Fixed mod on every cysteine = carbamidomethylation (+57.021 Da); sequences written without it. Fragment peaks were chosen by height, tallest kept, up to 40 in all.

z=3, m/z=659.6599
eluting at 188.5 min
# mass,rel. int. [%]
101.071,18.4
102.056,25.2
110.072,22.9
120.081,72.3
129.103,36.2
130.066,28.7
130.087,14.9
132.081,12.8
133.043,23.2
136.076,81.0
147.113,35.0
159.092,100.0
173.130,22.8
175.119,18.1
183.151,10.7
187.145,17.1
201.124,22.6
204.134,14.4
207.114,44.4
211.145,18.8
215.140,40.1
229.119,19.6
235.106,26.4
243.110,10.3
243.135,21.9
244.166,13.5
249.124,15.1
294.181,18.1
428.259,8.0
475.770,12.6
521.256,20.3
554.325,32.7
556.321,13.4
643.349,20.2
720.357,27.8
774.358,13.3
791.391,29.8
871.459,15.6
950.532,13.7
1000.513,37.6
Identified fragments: 101.071 Imm-Q; 102.056 Imm-E; 129.103 y1-H2O; 130.087 y1-NH3; 147.113 y1; 159.092 Imm-W; 204.134 y2; 428.259 b4; 521.256 y5; 556.321 b5; 643.349 b6; 720.357 y7; 774.358 y8-NH3; 791.391 y8; 871.459 b8; 1000.513 b9
Peptide matches:
1. RSALQSIN(deam)EWAAQTTDGK, 0.99
Molecular formula: C83H133N25O31; Error: -1.0 ppm; Cleavages seen: 10 of 17; Measured neutral mass: 1975.958 Da; Stretches of unproven order: R1-L4, I7-N8, A12-Q13, T14-D16

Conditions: The sample material stems from Homo sapiens. Sample details: material: cells; extract: HLA class I bound peptides (immunoprecipitation); fraction: SCX fraction 2. Fragment ions were generated by HCD.